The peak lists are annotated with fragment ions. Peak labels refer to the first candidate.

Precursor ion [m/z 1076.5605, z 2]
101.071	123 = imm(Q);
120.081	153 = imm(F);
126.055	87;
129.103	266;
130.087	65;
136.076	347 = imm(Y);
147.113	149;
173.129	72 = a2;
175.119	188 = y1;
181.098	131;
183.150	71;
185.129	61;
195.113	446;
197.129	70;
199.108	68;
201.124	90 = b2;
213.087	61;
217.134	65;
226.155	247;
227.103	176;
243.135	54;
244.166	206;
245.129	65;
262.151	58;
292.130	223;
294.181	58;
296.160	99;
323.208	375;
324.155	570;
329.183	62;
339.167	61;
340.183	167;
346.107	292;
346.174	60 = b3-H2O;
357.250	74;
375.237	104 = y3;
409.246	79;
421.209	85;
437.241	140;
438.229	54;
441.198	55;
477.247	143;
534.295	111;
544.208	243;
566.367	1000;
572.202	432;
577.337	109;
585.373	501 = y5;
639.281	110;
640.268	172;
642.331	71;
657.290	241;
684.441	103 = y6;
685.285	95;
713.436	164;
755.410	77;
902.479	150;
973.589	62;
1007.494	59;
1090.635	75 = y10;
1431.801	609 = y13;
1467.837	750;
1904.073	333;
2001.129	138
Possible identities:
  LSYQNDPPFGSYVVPITVR (90%)
Modifications: none
Theoretical neutral mass: 2151.1001 Da
Share of listed intensity explained: 21%
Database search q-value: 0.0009
Observed mass: 2151.106 Da

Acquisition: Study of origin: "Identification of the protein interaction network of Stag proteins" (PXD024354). The sample was obtained from Homo sapiens. Sample conditions: strain: HCT116 RAD21-mAID-mClover OsTIR1; material: chromatin-bound protein immunoprecipitate. Peptides were produced with trypsin as the protease. The instrument in this experiment was Q Exactive. Fragment peaks have been charge-reduced to 1+ wherever their charge could be determined.